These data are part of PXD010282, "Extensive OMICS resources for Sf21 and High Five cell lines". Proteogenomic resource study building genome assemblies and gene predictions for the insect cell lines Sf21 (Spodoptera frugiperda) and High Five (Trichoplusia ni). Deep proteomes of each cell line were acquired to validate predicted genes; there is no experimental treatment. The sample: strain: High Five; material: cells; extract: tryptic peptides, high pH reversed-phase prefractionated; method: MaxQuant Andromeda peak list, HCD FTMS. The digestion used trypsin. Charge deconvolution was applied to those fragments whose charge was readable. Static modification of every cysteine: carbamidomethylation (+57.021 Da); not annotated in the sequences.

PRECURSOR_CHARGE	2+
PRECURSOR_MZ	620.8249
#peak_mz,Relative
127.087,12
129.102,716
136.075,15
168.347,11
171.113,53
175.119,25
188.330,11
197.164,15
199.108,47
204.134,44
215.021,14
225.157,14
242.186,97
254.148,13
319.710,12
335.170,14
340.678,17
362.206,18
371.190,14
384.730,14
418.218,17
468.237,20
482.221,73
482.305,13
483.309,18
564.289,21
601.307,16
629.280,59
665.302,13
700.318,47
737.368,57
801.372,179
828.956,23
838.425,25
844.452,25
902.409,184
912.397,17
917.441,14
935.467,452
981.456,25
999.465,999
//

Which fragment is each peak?
y2 +GK: 204.134
y3 +M: 335.170
y5 +FM[+15.9949]: 629.280
y6 +A: 700.318
y7 +T: 801.372
y8 +T: 902.409
y9 +P: 999.465
y10++ +K: 564.289
b2 +LK: 242.186
y1-H2O: 129.102
y7-CH4SO: 737.368
y9-CH4SO: 935.467
y9-H2O: 981.456
b2-NH3: 225.157
PT-CO internal: 171.113
PT internal: 199.108
PTTA internal: 371.190

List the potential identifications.
LKPTTAFM[+15.9949]MGK - 85%; LKPTTAFMM[+15.9949]GK - 15%
The peaks do not settle the modification site.

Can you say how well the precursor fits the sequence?
The expected m/z is 620.8251, making the error -0.2 ppm.

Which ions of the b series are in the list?
b2.

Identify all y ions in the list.
y2, y3, y5, y6, y7, y8, y9 and y10.